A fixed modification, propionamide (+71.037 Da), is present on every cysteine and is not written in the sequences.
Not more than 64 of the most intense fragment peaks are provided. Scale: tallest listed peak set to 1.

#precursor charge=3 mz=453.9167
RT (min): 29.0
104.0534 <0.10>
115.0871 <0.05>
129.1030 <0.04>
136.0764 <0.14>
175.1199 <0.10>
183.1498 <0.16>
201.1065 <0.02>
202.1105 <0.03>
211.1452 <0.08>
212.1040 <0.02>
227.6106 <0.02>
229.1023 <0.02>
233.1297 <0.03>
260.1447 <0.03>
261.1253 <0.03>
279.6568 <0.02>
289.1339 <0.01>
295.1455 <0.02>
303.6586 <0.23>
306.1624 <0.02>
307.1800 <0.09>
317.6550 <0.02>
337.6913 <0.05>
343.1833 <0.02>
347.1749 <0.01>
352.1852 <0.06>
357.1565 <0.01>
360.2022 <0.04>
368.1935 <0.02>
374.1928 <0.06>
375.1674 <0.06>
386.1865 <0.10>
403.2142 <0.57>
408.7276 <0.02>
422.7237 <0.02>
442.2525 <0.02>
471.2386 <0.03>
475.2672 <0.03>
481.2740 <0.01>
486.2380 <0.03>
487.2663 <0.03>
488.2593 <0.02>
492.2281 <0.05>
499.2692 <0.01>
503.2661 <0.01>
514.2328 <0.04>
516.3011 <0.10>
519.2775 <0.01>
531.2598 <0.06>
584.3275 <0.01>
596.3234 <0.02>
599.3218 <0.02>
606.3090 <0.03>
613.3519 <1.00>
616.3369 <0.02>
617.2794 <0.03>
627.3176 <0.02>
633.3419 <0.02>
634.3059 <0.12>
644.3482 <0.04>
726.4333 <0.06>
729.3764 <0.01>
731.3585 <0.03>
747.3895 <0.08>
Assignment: MKNPYLPLPMR
Confidence in the match: 99%
Mods: none; Error: +5.9 ppm; Share of listed intensity explained: 76%; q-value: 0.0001; Observed mass: 1358.728 Da
Matched peaks:
- y5, 613.3519
- y3, 403.2142
- LP-28 internal, 183.1498
- imm(Y), 136.0764
- b5, 634.3059
- imm(M), 104.0534
- y3-17, 386.1865
- y1, 175.1199
- y4, 516.3011
- y5^2, 307.1800
- b6, 747.3895
- LP internal, 211.1452
- y6, 726.4333
- b3, 374.1928
- NPY internal, 375.1674
- y3^2, 202.1105
- b5-17, 617.2794
- b4, 471.2386
- PY-28 internal, 233.1297
- b2, 260.1447
- a5, 606.3090
- PY internal, 261.1253
- y5-17, 596.3234
- NP internal, 212.1040
- y2, 306.1624
- b7^2, 422.7237
- PM internal, 229.1023
- b4-17^2, 227.6106
- b5^2, 317.6550
- PM-28 internal, 201.1065
- KNPY internal, 503.2661
- b6-18, 729.3764
- b3-17, 357.1565
- y2-17, 289.1339
- b9-17^2, 519.2775
- y4-17, 499.2692

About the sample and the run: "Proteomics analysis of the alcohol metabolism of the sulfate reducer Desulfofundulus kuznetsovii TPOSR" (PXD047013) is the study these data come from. The sample was sourced from Desulfofundulus sp. TPOSR. Conditions of this sample: strain: TPOSR (DSM 110707); genome: GCF_011393055.1; material: cells; treatment: lactate (20 mM) as electron donor; time: mid-exponential phase. Digestion of the proteins employed trypsin. These are HCD spectra acquired on Orbitrap Exploris 480.